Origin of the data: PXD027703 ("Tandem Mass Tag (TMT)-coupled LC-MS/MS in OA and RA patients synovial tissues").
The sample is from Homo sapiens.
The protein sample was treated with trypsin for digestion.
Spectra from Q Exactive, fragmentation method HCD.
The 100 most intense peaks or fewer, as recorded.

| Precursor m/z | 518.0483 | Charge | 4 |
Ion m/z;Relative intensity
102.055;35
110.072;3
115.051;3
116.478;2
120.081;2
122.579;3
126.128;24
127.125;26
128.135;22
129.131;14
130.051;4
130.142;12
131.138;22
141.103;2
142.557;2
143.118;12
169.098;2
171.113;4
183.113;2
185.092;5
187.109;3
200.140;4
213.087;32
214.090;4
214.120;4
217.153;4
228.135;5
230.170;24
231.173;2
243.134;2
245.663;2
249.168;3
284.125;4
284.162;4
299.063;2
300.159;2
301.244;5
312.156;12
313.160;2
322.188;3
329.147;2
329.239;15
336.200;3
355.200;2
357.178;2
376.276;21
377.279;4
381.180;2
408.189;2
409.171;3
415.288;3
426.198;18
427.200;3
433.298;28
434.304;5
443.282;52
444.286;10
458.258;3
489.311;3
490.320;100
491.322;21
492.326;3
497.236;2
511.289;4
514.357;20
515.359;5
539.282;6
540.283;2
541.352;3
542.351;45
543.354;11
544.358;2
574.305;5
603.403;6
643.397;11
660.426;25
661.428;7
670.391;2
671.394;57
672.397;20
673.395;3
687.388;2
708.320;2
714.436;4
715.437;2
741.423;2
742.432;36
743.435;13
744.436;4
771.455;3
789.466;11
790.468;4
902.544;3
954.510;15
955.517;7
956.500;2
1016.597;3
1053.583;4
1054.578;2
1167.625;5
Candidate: (+229.16)-VNVEAPDVNLEGLGGK(+229.16) 99%
PTMs: a TMT 6/10/11-plex tag on the N-terminus and a TMT 6/10/11-plex tag on K16 | Precursor error: +3.4 ppm | Bond coverage: 14 of 15 | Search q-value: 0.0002 | Source protein: Neuroblast differentiation-associated protein AHNAK (AHNAK, Q09666) | Position in protein: 664-679 | Protein's organism: Homo sapiens | Neutral mass: 2068.164 Da | Order taken from the database: P6-D7
Peak labels:
y_1	376.276
y_2	433.298
y_2^2+	217.153
y_3	490.320
y_3^2+	245.663
y_4	603.403
y_5	660.426
y_6	789.466
y_7	902.544
y_8	1016.597
b_1	329.239
b_2	443.282
b_3	542.351
b_4	671.394
b_5	742.432
b_7	954.510
b_8	1053.583
b_9	1167.625
y_5-NH3	643.397
y_6-H2O	771.455
a_1	301.244
a_2	415.288
a_3	514.357
a_5	714.436
int GG	115.051
int AP-CO	141.103
int GL-CO	143.118
int AP	169.098
int GL	171.113
int PD-CO	185.092
int NL-CO	200.140
int PD	213.087
int NV	214.120
int NL	228.135
int LE	243.134
int APD	284.125
int VEA	300.159
int PDV	312.156
int DVN	329.147
int NLE	357.178
int PDVN	426.198
int PDVNL	539.282
E immonium	102.055
intact tag	230.170
reporter	126.128
reporter	127.125
reporter	128.135
reporter	129.131
reporter	130.142
reporter	131.138
int PD iso1	214.090
intact tag iso1	231.173
int PDV iso1	313.160
y_1 iso1	377.279
int PDVN iso1	427.200
y_2 iso1	434.304
b_2 iso1	444.286
y_3 iso1	491.322
y_3 iso2	492.326
a_3 iso1	515.359
int PDVNL iso1	540.283
b_3 iso1	543.354
b_3 iso2	544.358
y_5 iso1	661.428
b_4 iso1	672.397
b_4 iso2	673.395
a_5 iso1	715.437
b_5 iso1	743.435
b_5 iso2	744.436
y_6 iso1	790.468
b_7 iso1	955.517
b_8 iso1	1054.578